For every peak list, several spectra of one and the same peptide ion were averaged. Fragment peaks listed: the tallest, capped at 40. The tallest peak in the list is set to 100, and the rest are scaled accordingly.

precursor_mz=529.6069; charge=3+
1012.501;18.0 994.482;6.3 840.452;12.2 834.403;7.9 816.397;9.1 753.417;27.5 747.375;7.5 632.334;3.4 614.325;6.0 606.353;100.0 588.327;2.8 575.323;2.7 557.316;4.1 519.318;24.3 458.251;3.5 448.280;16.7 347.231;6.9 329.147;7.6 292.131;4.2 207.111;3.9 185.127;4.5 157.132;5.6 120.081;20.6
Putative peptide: LAFGSVGDSFSATSIK
Posterior probability: 0.99
PTMs: none; Calculated monoisotopic mass: 1585.7988 Da; Bond coverage: 8 of 15; Protein: Aquaporin TIP2-1 (TIP2-1, Q9ATL9); Residues: 4-19; Species: Zea mays; Order not shown by the fragments: L1-A2, F3-V6, G7-D8, S14-K16
Annotated peaks:
m/z 120.081: immonium F
m/z 185.127: b2
m/z 292.131: FGS internal
m/z 347.231: y3
m/z 448.280: y4
m/z 519.318: y5
m/z 557.316: b6-H2O
m/z 575.323: b6
m/z 606.353: y6
m/z 747.375: b8
m/z 753.417: y7
m/z 816.397: b9-H2O
m/z 834.403: b9
m/z 840.452: y8
m/z 994.482: y10-H2O
m/z 1012.501: y10

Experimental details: The sample comes from Zea mays. The spectra were recorded with CID fragmentation.